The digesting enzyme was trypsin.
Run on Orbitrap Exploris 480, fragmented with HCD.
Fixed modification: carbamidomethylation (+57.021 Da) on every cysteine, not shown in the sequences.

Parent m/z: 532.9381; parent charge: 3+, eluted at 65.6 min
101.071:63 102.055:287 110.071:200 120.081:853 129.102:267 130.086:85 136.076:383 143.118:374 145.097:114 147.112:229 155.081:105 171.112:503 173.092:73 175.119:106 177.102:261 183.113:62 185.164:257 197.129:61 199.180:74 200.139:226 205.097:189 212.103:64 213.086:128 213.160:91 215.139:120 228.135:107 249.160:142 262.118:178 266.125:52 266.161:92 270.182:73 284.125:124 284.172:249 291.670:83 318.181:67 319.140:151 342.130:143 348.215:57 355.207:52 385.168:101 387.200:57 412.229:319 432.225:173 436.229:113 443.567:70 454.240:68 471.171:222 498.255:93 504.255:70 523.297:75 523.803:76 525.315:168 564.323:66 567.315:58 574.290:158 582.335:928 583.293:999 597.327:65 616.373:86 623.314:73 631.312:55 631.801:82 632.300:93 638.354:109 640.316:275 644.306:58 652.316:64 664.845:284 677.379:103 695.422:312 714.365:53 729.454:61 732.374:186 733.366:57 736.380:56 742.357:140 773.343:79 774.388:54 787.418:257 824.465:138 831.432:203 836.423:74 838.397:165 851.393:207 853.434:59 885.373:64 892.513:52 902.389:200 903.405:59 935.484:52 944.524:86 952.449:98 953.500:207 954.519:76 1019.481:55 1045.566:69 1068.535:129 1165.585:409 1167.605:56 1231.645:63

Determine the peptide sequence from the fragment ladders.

The 3+ precursor ion, m/z 532.9381, has neutral mass 1595.792 Da.

The y ions, taken from the C-terminus, build up from water plus a proton (19.018):
y1 147.112: +128.094 = K
y2 284.172: +137.060 = H
y3 355.207: +71.035 = A
y4 412.229: +57.022 = G
y5 525.315: +113.086 = L/I
y6 582.335: +57.020 = G
y7 695.422: +113.087 = L/I
y8 824.465: +129.043 = E
y9 953.500: +129.035 = E
y10 1068.535: +115.035 = D
y11 1165.585: +97.050 = P
MH+ exceeds the last y ion by 431.21, corresponding to a gap (residues unknown)

b ladder, read from the N-terminal end, beginning with a proton (1.007):
b2 171.112: +170.105 = tentatively A + V, or G + L/I, order unknown
b3 318.181: +147.069 = F
b4 432.225: +114.044 = N
b6 644.306: +212.081 = tentatively D + P, order unknown
b7 773.343: +129.037 = E
b8 902.389: +129.046 = E

These steps get as far as {170.105}FNPDEELGLGAHK, leaving the gaps open. I and L are not distinguished.

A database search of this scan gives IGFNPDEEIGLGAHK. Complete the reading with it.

- IG: calculated 170.106, observed 170.105
The whole peptide comes to 1595.794 Da, against 1595.792 measured.

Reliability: 0.99
Identified fragments: 102.06 -> imm(E); 110.07 -> imm(H); 120.08 -> imm(F); 129.10 -> y1-H2O; 130.09 -> y1-NH3; 143.12 -> a2; 147.11 -> y1; 171.11 -> b2; 177.10 -> int GF-CO; 205.10 -> int GF; 212.10 -> int NP; 213.09 -> int PD; 228.14 -> int GLG; 262.12 -> int FN; 266.13 -> int GAH; 266.16 -> y2-H2O; 284.17 -> y2; 291.67 -> y6^2; 318.18 -> b3; 319.14 -> int GFN; 342.13 -> int PDE; 348.22 -> y7^2; 355.21 -> y3; 412.23 -> y4; 432.23 -> b4; 471.17 -> int PDEE; 525.32 -> y5; 574.29 -> y11-H2O^2; 582.34 -> y6; 583.29 -> y11^2; 631.31 -> y12-H2O^2; 631.80 -> y12-NH3^2; 632.30 -> y12-NH3^2+i; 640.32 -> y12^2; 644.31 -> b6; 695.42 -> y7; 733.37 -> y14-H2O^2; 742.36 -> y14^2; 773.34 -> b7; 824.47 -> y8; 885.37 -> b8-NH3; 902.39 -> b8; 935.48 -> y9-H2O; 953.50 -> y9; 1068.54 -> y10; 1165.59 -> y11